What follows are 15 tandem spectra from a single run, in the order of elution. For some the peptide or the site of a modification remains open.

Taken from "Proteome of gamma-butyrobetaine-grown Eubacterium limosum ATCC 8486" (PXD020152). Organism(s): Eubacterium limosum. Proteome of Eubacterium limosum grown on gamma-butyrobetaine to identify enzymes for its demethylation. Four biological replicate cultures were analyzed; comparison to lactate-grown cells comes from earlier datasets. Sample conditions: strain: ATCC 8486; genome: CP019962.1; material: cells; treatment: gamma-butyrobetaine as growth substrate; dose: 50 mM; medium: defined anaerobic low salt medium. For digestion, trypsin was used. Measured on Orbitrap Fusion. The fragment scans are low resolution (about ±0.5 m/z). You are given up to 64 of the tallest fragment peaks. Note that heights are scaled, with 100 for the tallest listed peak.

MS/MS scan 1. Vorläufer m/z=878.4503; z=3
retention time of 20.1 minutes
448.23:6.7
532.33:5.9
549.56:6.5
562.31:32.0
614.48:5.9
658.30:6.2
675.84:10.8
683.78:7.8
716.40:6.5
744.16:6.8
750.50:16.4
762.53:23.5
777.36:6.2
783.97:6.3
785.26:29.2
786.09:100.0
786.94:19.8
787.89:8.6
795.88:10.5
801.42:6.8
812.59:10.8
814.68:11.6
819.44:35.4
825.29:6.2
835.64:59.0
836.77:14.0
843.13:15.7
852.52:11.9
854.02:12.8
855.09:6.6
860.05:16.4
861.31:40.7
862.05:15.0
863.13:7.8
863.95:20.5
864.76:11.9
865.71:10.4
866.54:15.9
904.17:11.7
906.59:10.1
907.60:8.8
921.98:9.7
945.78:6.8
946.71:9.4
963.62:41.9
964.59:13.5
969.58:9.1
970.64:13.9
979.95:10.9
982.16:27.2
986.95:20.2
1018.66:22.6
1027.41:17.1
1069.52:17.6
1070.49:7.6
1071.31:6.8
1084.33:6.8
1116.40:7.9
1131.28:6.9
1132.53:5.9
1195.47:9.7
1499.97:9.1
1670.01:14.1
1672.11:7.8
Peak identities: 448.23 [y4], 562.31 [y5 +N], 762.53 [y7 +SL], 819.44 [y8 +G], 906.59 [y9 +S], 963.62 [y10 +G], 970.64 [b8], 1069.52 [b9 +V], 1499.97 [b13], 750.50 [b13^2], 786.09 [b14^2 +A], 1670.01 [b15 +V], 835.64 [b15^2], 863.95 [b16^2 +G], 979.95 [b19^2 +SGS], 658.30 [y6-NH3], 801.42 [y8-H2O], 1027.41 [b20-H2O^2], 1084.33 [b21-H2O^2], 964.59 [y10 13C], 1070.49 [b9 13C]
Top hit: ILEEQELDVSLMVAVGSGSLNDSVK picked at isotope +1
Assignment confidence: 99%
Lower-ranked matches: none in contention

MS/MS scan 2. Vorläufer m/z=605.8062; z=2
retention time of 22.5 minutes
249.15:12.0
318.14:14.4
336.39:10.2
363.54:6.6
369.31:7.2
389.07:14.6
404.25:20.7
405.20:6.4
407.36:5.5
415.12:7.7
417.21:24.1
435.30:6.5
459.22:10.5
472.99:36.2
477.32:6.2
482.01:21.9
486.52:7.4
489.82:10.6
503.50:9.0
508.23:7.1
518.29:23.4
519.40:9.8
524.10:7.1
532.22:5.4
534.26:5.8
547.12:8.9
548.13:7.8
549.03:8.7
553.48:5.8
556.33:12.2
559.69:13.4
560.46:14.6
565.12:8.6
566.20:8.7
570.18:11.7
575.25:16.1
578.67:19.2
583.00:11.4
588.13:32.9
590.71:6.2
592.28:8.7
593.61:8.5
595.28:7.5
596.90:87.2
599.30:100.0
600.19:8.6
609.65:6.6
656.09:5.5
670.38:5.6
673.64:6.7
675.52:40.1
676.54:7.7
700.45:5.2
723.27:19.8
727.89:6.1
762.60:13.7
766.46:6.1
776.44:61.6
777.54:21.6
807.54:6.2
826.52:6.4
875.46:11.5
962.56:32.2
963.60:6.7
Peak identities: 404.25 [y3 +TQR], 560.46 [y5 +GV], 675.52 [y6 +N(+0.98)], 776.44 [y7 +T], 875.46 [y8 +V], 962.56 [y9 +S], 482.01 [y9^2], 249.15 [b2 +FT], 435.30 [b4 +SV], 807.54 [b8], 472.99 [y9-H2O^2], 318.14 [b3-H2O], 417.21 [b4-H2O], 518.29 [b5-H2O], 407.36 [a4], 596.90 [p-H2O^2], 405.20 [y3 13C], 519.40 [b5-H2O 13C], 676.54 [y6 13C], 777.54 [y7 13C], 963.60 [y9 13C]
Top hit: FTSVTN(+0.98)GVTQR
Assignment confidence: 99%
Lower-ranked matches: none in contention

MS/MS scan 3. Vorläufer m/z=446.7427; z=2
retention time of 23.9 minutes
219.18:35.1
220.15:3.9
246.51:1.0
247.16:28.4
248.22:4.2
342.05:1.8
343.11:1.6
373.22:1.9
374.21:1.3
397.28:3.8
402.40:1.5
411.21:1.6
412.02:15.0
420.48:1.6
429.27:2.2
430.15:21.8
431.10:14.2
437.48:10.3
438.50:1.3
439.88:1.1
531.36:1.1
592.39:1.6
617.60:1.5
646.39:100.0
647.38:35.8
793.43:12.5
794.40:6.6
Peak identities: 646.39 [y6], 793.43 [y7 +F], 397.28 [y7^2], 247.16 [b2 +VF], 219.18 [a2], 437.48 [p-H2O^2], 794.40 [y7 13C]
Top hit: VFN(+0.98)EVGVK
Assignment confidence: 98%
Lower-ranked matches: none in contention

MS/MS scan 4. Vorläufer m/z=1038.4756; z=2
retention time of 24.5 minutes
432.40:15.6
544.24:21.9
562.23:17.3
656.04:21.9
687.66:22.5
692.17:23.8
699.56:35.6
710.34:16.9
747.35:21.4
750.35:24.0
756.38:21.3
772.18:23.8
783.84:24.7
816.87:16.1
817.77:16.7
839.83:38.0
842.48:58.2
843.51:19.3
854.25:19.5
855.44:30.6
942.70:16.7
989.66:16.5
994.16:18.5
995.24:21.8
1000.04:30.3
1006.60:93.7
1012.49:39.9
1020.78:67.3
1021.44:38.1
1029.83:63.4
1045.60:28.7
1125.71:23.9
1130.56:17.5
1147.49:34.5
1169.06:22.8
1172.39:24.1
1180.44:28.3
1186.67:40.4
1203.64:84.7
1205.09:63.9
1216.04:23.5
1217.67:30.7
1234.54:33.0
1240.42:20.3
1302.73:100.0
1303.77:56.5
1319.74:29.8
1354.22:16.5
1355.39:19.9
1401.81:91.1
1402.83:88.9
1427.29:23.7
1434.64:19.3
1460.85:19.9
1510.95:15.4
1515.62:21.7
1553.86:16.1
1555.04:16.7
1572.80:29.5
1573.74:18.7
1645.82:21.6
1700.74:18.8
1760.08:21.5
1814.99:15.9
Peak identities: 432.40 [y4], 842.48 [y9], 1203.64 [y12 +C(+57.02)NS], 1302.73 [y13 +V], 1401.81 [y14 +V], 562.23 [b5], 1147.49 [b10], 1234.54 [b11 +S], 1573.74 [b15], 1553.86 [y16-H2O], 544.24 [b5-H2O], 756.38 [b7-H2O], 855.44 [b8-H2O], 1130.56 [b10-NH3], 1029.83 [p-H2O^2], 843.51 [y9 13C], 1303.77 [y13 13C], 1402.83 [y14 13C], 1555.04 [y16-H2O 13C]
Top hit: C(+57.02)SEQGIVVC(+57.02)NSPGANAN(+0.98)AVK
Assignment confidence: 55%
Lower-ranked matches: C(+57.02)SEQGIVVC(+57.02)NSPGAN(+0.98)ANAVK - 25%
Positional isomers that this scan does not fully resolve.

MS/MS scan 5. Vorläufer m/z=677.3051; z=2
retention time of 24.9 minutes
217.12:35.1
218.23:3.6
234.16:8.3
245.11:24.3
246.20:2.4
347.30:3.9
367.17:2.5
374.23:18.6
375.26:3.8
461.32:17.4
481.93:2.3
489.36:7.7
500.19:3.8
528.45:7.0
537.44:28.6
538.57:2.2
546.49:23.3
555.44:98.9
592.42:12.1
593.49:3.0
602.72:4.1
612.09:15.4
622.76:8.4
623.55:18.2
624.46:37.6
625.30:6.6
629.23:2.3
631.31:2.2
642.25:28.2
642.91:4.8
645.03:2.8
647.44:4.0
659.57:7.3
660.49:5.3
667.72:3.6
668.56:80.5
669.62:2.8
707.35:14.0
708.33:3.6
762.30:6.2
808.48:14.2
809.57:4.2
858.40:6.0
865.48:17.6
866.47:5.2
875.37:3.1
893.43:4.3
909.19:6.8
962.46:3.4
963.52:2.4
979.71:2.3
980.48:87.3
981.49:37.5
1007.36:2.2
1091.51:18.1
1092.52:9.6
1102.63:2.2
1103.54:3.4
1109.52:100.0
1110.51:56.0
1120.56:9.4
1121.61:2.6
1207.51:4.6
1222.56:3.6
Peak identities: 234.16 [y2 +SK], 347.30 [y3 +L], 461.32 [y4 +N], 592.42 [y5 +M], 707.35 [y6 +D], 808.48 [y7 +T], 865.48 [y8 +G], 980.48 [y9 +N(+0.98)], 1109.52 [y10 +E], 555.44 [y10^2], 1222.56 [y11 +I], 612.09 [y11^2], 245.11 [b2 +MI], 374.23 [b3 +E], 489.36 [b4 +N(+0.98)], 647.44 [b6 +GT], 762.30 [b7 +D], 893.43 [b8 +M], 1007.36 [b9 +N], 1120.56 [b10 +L], 1207.51 [b11 +S], 962.46 [y9-H2O], 1091.51 [y10-H2O], 629.23 [b6-H2O], 875.37 [b8-H2O], 1102.63 [b10-H2O], 1103.54 [b10-NH3], 217.12 [a2], 546.49 [y10-H2O^2 or b5], 668.56 [p-H2O^2], 375.26 [b3 13C], 593.49 [y5 13C], 708.33 [y6 13C], 809.57 [y7 13C], 866.47 [y8 13C], 981.49 [y9 13C], 1110.51 [y10 13C], 1121.61 [b10 13C]
Top hit: MIEN(+0.98)GTDMNLSK
Assignment confidence: 99%
Lower-ranked matches: none in contention

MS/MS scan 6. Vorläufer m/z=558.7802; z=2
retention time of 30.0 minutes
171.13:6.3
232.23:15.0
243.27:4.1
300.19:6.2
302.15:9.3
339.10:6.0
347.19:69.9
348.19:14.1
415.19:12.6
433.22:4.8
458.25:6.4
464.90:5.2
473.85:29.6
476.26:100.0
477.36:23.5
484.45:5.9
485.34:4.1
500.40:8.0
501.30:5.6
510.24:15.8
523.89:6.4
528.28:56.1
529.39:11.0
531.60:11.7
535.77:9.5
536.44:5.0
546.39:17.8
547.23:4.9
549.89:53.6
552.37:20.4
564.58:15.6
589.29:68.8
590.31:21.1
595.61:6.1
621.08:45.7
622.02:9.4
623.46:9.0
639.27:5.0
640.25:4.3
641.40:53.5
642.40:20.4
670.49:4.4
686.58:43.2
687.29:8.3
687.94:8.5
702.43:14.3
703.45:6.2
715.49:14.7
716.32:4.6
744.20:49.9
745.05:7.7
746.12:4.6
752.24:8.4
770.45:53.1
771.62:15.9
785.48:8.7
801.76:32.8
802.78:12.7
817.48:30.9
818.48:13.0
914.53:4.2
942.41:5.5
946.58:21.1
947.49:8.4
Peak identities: 232.23 [y2 +GR], 347.19 [y3 +N(+0.98)], 476.26 [y4 +E], 589.29 [y5 +L], 702.43 [y6 +L], 817.48 [y7 +D], 946.58 [y8 +E], 473.85 [y8^2], 171.13 [b2 +GL], 300.19 [b3 +E], 415.19 [b4 +D], 528.28 [b5 +L], 641.40 [b6 +L], 770.45 [b7 +E], 942.41 [b9 +N(+0.98)G], 458.25 [y4-H2O], 510.24 [b5-H2O], 623.46 [b6-H2O], 914.53 [a9], 549.89 [p-H2O^2], 477.36 [y4 13C], 529.39 [b5 13C], 590.31 [y5 13C], 642.40 [b6 13C], 703.45 [y6 13C], 771.62 [b7 13C], 818.48 [y7 13C], 947.49 [y8 13C]
Top hit: GLEDLLEN(+0.98)GR
Assignment confidence: 98%
Lower-ranked matches: none in contention

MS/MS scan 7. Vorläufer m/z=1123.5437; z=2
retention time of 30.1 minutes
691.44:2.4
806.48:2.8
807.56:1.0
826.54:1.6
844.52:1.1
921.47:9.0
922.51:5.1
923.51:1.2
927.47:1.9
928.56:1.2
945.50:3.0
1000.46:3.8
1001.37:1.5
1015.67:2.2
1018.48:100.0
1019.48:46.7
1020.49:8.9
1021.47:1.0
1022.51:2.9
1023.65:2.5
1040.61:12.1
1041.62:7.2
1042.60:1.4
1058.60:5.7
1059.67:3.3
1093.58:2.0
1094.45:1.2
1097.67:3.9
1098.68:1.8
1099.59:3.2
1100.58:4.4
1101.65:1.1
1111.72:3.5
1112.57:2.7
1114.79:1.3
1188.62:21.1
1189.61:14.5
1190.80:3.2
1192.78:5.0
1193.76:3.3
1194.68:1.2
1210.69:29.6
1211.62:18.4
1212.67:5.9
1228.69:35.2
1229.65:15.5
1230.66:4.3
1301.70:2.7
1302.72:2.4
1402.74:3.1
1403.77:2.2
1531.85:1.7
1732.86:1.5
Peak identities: 691.44 [y6], 806.48 [y7 +D], 921.47 [y8 +N(+0.98)], 1018.48 [y9 +P], 1188.62 [y11 +AV], 1301.70 [y12 +I], 1402.74 [y13 +T], 945.50 [b10], 1058.60 [b11 +I], 1228.69 [b13 +AV], 1000.46 [y9-H2O], 1099.59 [y10-H2O], 1100.58 [y10-NH3], 927.47 [b10-H2O], 1040.61 [b11-H2O], 1111.72 [b12-H2O], 1210.69 [b13-H2O], 807.56 [y7 13C], 922.51 [y8 13C], 928.56 [b10-H2O 13C], 1019.48 [y9 13C], 1041.62 [b11-H2O 13C], 1059.67 [b11 13C], 1112.57 [b12-H2O 13C], 1189.61 [y11 13C], 1211.62 [b13-H2O 13C], 1229.65 [b13 13C], 1302.72 [y12 13C], 1403.77 [y13 13C]
Top hit: SLAELSDGATIAVPN(+0.98)DTTNEAR
Assignment confidence: 75%
Lower-ranked matches: SLAELSDGATIAVPNDTTN(+0.98)EAR - 10%
Positional isomers that this scan does not fully resolve.

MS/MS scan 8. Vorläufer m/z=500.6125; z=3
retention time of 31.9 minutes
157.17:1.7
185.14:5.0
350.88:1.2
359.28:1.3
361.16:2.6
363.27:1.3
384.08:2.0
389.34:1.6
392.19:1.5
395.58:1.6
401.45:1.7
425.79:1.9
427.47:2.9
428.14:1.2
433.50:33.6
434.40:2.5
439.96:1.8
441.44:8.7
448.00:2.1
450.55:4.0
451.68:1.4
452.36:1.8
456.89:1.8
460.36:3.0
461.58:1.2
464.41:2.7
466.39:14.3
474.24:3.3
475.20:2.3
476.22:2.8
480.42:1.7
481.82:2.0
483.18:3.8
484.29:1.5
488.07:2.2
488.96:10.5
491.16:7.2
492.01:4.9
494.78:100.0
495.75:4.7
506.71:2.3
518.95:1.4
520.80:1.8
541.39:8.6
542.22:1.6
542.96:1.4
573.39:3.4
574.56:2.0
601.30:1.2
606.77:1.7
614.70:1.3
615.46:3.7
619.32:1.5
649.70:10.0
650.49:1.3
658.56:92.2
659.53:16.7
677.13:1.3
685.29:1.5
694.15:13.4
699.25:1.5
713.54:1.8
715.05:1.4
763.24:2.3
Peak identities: 441.44 [y7^2], 658.56 [y11^2], 694.15 [y12^2 +A], 185.14 [b2 +IA], 433.50 [y11-H2O^3], 541.39 [y9^2 or b10-H2O^2], 649.70 [y11-H2O^2 or y11-NH3^2], 494.78 [p-H2O^3]
Top hit: IASFTVN(+0.98)HIDLLR
Assignment confidence: 80%
Lower-ranked matches: none in contention

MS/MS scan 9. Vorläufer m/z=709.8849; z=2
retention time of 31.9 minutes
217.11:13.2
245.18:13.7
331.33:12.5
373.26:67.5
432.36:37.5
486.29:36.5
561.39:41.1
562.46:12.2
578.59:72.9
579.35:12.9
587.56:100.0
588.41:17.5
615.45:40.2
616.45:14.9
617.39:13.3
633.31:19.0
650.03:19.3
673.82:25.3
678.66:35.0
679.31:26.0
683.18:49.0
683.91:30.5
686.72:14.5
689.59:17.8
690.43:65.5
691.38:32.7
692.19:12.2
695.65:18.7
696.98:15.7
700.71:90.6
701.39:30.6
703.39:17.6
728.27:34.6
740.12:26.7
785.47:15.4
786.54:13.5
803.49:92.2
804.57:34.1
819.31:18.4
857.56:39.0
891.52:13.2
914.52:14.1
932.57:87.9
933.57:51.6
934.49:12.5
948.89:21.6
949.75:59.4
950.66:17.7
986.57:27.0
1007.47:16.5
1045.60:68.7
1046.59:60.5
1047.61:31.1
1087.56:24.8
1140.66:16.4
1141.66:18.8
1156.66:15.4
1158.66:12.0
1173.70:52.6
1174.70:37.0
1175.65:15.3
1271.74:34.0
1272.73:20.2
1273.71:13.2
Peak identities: 331.33 [y3 +ALK], 432.36 [y4 +T], 561.39 [y5 +E], 690.43 [y6 +E], 803.49 [y7 +I], 932.57 [y8 +E], 1045.60 [y9 +L], 1173.70 [y10 +Q], 587.56 [y10^2], 245.18 [b2 +MI], 373.26 [b3 +Q], 486.29 [b4 +L], 615.45 [b5 +E], 857.56 [b7 +IE], 986.57 [b8 +E], 1087.56 [b9 +T], 1158.66 [b10 +A], 1271.74 [b11 +L], 785.47 [y7-H2O], 914.52 [y8-H2O], 1156.66 [y10-NH3], 1140.66 [b10-H2O], 1141.66 [b10-NH3], 217.11 [a2], 700.71 [p-H2O^2], 562.46 [y5 13C], 616.45 [b5 13C], 691.38 [y6 13C], 804.57 [y7 13C], 933.57 [y8 13C], 1174.70 [y10 13C], 1272.73 [b11 13C]
Top hit: MIQLEIEETALK picked at isotope +1
Assignment confidence: 99%
Lower-ranked matches: none in contention

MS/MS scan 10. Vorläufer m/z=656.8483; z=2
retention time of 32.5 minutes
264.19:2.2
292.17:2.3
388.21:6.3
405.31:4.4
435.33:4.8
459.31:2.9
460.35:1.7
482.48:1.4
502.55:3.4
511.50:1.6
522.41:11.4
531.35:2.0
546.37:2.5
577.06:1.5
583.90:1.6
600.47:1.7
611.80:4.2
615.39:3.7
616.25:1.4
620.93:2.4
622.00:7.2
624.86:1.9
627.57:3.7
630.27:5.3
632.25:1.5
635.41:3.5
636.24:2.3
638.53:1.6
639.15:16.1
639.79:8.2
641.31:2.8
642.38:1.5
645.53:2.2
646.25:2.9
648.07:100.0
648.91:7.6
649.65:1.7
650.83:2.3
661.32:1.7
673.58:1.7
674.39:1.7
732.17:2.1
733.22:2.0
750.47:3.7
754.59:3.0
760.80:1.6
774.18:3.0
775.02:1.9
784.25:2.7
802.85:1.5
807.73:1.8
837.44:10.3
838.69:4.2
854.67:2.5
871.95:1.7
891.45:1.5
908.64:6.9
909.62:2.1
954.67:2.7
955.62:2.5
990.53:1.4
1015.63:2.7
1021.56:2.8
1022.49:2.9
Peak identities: 435.33 [y3 +FIR], 522.41 [y4 +S], 635.41 [y5 +L], 750.47 [y6 +N(+0.98)], 837.44 [y7 +S], 908.64 [y8 +A], 1021.56 [y9 +L], 292.17 [b2 +QY], 405.31 [b3 +L], 388.21 [b3-NH3], 459.31 [b4-NH3], 546.37 [b5-NH3], 264.19 [a2], 648.07 [p-H2O^2], 909.62 [y8 13C]
Top hit: QYLASN(+0.98)LSFIR
Assignment confidence: 98%
Lower-ranked matches: none in contention

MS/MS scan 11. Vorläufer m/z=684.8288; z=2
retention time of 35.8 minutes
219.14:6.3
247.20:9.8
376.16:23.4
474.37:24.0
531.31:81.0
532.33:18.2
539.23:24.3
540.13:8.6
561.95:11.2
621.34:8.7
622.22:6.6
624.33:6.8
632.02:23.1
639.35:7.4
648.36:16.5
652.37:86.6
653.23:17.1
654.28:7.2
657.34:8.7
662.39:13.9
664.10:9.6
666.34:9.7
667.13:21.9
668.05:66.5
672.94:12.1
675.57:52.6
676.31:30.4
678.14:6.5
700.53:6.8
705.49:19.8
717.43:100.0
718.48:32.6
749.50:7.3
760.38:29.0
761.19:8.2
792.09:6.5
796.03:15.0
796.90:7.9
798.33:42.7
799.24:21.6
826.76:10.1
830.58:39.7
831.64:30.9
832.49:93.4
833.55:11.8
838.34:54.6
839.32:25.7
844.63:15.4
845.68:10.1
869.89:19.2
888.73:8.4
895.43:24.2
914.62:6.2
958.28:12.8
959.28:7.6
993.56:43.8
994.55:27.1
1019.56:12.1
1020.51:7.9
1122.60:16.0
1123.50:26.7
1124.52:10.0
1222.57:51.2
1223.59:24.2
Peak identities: 474.37 [y4], 531.31 [y5 +G], 717.43 [y6 +W], 830.58 [y7 +L], 993.56 [y8 +Y], 1122.60 [y9 +E], 561.95 [y9^2], 247.20 [b2 +DM], 376.16 [b3 +E], 539.23 [b4 +Y], 652.37 [b5 +L], 838.34 [b6 +W], 895.43 [b7 +G], 1123.50 [b9 +N(+0.98)L], 1222.57 [b10 +V], 700.53 [y6-NH3], 219.14 [a2], 624.33 [a5], 675.57 [p-H2O^2], 532.33 [y5 13C], 540.13 [b4 13C], 653.23 [b5 13C], 718.48 [y6 13C], 839.32 [b6 13C], 994.55 [y8 13C], 1124.52 [b9 13C], 1223.59 [b10 13C]
Top hit: DMEYLWGN(+0.98)LVK
Assignment confidence: 95%
Lower-ranked matches: none in contention

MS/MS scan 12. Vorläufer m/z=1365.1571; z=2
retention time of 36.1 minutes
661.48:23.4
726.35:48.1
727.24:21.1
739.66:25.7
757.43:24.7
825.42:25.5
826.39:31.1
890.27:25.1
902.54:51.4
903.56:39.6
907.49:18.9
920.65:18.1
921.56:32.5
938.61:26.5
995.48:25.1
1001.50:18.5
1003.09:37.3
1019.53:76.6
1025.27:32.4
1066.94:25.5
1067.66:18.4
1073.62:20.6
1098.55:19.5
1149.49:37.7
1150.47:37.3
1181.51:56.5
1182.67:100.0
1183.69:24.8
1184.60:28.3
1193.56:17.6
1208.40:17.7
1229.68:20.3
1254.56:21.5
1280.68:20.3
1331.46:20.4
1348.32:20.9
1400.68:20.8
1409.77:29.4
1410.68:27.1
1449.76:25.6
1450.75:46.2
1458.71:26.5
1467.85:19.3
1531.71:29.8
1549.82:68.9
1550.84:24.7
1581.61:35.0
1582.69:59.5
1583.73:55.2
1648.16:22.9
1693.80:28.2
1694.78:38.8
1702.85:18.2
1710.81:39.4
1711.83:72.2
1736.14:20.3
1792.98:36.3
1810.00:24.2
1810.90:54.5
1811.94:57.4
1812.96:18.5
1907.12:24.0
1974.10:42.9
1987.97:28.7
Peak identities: 726.35 [y6], 825.42 [y7 +V], 938.61 [y8 +L], 995.48 [y9 +G], 1181.51 [y11 +DA], 1280.68 [y12 +V], 1409.77 [y13 +E], 1581.61 [y15 +N(+0.98)G], 1710.81 [y16 +E], 757.43 [b7], 1019.53 [b9 +YV], 1449.76 [b13], 1693.80 [y16-NH3], 902.54 [b8-H2O], 1001.50 [b9-H2O], 1531.71 [b14-NH3], 727.24 [y6 13C], 1410.68 [y13 13C]
Top hit: DVTQVLTYVEN(+0.98)GEVDAGLVYETDAK
Assignment confidence: 60%
Lower-ranked matches: none in contention

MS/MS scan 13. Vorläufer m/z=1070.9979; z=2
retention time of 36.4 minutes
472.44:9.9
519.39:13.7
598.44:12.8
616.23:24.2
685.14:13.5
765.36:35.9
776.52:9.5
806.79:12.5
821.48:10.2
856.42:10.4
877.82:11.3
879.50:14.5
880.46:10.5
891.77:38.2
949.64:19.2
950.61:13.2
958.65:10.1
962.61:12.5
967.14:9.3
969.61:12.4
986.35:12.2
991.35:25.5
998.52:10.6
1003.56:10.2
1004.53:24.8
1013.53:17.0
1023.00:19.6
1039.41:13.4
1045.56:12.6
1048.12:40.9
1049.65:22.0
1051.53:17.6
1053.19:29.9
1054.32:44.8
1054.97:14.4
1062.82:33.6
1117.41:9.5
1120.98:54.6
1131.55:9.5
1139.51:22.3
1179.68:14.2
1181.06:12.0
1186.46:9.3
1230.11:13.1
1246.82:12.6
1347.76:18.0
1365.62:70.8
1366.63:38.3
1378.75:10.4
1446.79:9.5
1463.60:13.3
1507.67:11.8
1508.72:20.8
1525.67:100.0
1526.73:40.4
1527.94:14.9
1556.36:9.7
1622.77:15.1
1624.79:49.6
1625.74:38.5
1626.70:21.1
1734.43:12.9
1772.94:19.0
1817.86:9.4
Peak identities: 519.39 [y5], 765.36 [y7 +MN(+0.98)], 1179.68 [y11], 1365.62 [y13 +GE], 1525.67 [y14 +C(+57.02)], 1624.79 [y15 +V], 776.52 [b8], 1507.67 [b15], 1622.77 [b16 +N(+0.98)], 598.44 [b7-H2O], 616.23 [b7 or y6-H2O], 1062.82 [p-NH3^2], 1366.63 [y13 13C], 1526.73 [y14 13C], 1625.74 [y15 13C]
Top hit: LGAGAFVC(+57.02)GEETALMN(+0.98)SVEGK
Assignment confidence: 95%
Lower-ranked matches: none in contention

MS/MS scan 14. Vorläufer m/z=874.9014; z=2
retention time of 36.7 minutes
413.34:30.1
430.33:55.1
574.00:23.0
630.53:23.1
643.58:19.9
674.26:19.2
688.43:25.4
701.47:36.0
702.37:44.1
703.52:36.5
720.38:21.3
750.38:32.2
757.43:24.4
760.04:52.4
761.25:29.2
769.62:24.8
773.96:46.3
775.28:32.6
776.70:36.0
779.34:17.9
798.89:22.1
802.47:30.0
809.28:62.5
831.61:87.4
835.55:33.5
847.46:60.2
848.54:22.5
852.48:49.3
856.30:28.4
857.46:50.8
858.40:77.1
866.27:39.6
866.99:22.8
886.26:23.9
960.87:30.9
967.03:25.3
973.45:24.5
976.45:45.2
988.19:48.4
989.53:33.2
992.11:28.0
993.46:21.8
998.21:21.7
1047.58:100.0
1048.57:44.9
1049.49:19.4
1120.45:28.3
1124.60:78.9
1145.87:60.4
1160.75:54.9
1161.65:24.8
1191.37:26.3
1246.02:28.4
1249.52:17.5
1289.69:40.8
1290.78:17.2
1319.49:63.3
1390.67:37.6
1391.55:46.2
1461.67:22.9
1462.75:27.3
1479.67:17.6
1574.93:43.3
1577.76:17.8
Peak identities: 430.33 [y4], 630.53 [y6 +AE], 701.47 [y7 +A], 976.45 [y9 +C(+57.02)D], 1047.58 [y10 +A], 1160.75 [y11 +I], 1289.69 [y12 +Q(+0.98)], 702.37 [b6], 1319.49 [b12], 1390.67 [b13 +A], 1461.67 [b14 +A], 866.27 [p-H2O^2], 1161.65 [y11 13C], 1290.78 [y12 13C]
Top hit: DNMVQ(+0.98)IAC(+57.02)DAAEAAIR
Assignment confidence: 70%
Lower-ranked matches: DN(+0.98)MVQIAC(+57.02)DAAEAAIR - 20%
Positional isomers that this scan does not fully resolve.

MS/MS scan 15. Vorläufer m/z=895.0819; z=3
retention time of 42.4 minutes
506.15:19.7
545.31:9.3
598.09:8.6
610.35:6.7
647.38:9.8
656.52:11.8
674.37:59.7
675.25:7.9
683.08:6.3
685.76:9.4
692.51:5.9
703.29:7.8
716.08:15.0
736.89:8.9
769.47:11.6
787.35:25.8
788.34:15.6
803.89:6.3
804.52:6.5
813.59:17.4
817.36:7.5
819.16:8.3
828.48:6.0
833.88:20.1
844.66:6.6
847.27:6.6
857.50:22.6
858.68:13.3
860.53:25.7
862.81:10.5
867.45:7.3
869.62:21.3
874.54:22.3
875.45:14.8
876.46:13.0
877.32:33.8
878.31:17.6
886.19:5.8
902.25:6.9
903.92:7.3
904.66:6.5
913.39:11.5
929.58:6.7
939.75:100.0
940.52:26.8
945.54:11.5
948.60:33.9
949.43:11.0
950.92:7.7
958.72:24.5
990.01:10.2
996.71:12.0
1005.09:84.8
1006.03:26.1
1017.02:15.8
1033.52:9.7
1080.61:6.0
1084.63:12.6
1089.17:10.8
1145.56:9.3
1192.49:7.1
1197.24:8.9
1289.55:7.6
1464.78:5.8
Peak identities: 506.15 [y5], 674.37 [y7 +PA], 787.35 [y8 +L], 945.54 [y10 +SA], 1145.56 [y12 +EA], 545.31 [b5], 692.51 [b6 +F], 1192.49 [b10], 833.88 [b14^2], 869.62 [b15^2 +A], 913.39 [b16^2 +S], 948.60 [b17^2 +A], 1005.09 [b18^2 +L], 1089.17 [b20^2 +PA], 804.52 [b7-NH3], 860.53 [b15-H2O^2], 903.92 [b16-H2O^2], 939.75 [b17-H2O^2], 769.47 [b13^2 or y8-H2O], 675.25 [y7 13C], 788.34 [y8 13C]
Top hit: NFLAVFEEELTDEEASALPAPTSDS picked at isotope +1
Assignment confidence: 90%
Lower-ranked matches: none in contention